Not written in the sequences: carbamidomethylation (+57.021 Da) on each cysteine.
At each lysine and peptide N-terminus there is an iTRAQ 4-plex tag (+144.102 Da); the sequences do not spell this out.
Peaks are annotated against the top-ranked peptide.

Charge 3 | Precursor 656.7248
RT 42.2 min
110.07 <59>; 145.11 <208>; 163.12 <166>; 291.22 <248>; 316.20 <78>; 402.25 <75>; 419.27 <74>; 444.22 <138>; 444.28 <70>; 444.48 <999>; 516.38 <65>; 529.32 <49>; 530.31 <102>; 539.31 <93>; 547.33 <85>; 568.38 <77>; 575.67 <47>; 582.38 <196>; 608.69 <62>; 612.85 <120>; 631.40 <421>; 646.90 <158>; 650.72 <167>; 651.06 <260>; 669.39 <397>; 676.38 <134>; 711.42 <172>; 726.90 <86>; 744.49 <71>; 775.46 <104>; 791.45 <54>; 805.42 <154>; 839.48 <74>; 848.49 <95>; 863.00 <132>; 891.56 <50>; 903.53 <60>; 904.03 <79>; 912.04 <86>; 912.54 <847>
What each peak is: intact tag (145.11) | y1 (291.22) | b3²⁺ (316.20) | y2-NH3 (402.25) | y2 (419.27) | b2 (516.38) | y3-H2O (529.32) | y3-NH3 (530.31) | y6²⁺ (539.31) | y3 (547.33) | y10³⁺ (575.67) | b6²⁺ (582.38) | y7²⁺ (612.85) | b3 (631.40) | b7²⁺ (646.90) | prec-H2O³⁺ (650.72) | prec-NH3³⁺ (651.06) | y8²⁺ (669.39) | y4 (676.38) | b8²⁺ (711.42) | y9²⁺ (726.90) | b4 (744.49) | b9²⁺ (775.46) | y5 (805.42) | b10²⁺ (839.48) | y10²⁺ (863.00) | b5 (891.56)
Ranked matches:
#1 VKDIFKEEQQK, near certain
Mods: only the fixed ones; Molecular formula: C78[13C]12H150N20[15N]4O24; Intensity explained: 58%; Backbone bonds with an ion: 10 of 10; From protein: Glycerol-3-phosphate acyltransferase 3 (GPAT3, Q53EU6); Protein positions: 411-421; Observed mass: 1967.153 Da; Order not shown by the fragments: none

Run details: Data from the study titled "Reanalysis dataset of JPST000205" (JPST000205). Sampled organism(s): Homo sapiens. Experimental condition: strain: HCT116; material: cells; health: colorectal cancer; itraq mix: metastatic clone (116, 117) vs non-metastatic parent clone (114, 115). The peptides result from digestion with trypsin. The mass spectrometer was LTQ Orbitrap Velos.